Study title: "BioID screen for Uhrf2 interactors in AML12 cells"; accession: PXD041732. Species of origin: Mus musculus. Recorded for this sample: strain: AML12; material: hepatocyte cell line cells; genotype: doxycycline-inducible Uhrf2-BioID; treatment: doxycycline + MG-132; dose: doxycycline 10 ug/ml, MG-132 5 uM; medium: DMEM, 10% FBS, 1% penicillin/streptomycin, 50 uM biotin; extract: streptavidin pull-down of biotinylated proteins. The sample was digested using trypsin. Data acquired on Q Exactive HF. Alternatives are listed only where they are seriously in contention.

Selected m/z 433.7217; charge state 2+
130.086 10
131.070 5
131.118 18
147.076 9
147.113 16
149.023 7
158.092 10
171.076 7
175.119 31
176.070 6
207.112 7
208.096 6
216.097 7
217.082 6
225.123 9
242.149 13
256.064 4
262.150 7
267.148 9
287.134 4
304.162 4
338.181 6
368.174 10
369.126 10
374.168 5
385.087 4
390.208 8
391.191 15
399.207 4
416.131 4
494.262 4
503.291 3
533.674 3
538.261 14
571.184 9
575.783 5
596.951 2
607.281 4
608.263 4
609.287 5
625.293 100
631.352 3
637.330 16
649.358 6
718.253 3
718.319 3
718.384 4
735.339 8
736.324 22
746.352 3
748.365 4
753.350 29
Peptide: IQSFSER
Estimated probability: 99%
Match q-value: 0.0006 | Protein's organism: Mus musculus | Observed mass: 865.429 Da | Residues the ladder does not order: none
Assigned peaks: 175.119 y1+ +R, 304.162 y2+ +E, 391.191 y3+ +S, 538.261 y4+ +F, 625.293 y5+ +S, 753.350 y6+ +Q, 242.149 b2+ +IQ, 158.092 y1-NH3+, 287.134 y2-NH3+, 374.168 y3-NH3+, 607.281 y5-H2O+, 608.263 y5-NH3+, 735.339 y6-H2O+, 736.324 y6-NH3+, 368.174 y6-H2O++, 225.123 b2-NH3+, 216.097 QS internal, 217.082 SE internal